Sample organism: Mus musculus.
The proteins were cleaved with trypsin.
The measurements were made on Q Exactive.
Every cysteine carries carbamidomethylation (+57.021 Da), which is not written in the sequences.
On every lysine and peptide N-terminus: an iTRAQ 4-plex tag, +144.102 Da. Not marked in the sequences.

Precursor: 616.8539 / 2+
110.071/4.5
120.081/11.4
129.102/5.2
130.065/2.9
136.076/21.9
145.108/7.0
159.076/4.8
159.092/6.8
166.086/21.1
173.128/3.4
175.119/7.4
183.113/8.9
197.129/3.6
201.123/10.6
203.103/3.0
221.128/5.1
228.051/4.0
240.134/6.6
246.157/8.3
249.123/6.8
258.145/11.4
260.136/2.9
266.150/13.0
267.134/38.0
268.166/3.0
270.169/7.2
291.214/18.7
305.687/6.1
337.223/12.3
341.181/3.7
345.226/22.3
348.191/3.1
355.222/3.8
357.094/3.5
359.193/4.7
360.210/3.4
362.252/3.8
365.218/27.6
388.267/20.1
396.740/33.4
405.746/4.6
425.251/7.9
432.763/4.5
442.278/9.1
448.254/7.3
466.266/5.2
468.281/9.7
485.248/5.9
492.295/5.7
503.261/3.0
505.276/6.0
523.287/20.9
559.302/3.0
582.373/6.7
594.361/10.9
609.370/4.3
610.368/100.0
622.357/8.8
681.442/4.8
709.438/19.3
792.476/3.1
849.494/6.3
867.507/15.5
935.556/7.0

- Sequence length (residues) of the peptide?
  11 residues.

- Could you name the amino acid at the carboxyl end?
  Phenylalanine (F)

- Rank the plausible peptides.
  TVPPAVTGVTF
How sure: 99%

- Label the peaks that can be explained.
  166.09 y1 +F, 267.13 y2 +T, 246.16 b1 +T, 345.23 b2 +V, 442.28 b3 +P, 610.37 b5 +PA, 709.44 b6 +V, 867.51 b8 +TG, 249.12 y2-H2O, 348.19 y3-H2O, 792.48 b7-H2O, 849.49 b8-H2O, 582.37 a5, 681.44 a6, 240.13 int(VTG-H2O), 258.15 int(VTG), 266.15 int(PPA), 268.17 int(PAV), 359.19 int(TGVT), 365.22 int(VPPA), 466.27 int(PPAVT), 523.29 int(PPAVTG), 120.08 imm(F), 145.11 whole tag

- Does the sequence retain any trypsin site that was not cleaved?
  There are none.

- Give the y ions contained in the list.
  y1 and y2.

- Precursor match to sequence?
  The m/z calculates to 616.8540, so the error is -0.1 ppm.

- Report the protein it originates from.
  Fructose-bisphosphate aldolase A (Aldoa, P05064), residues 260 to 270.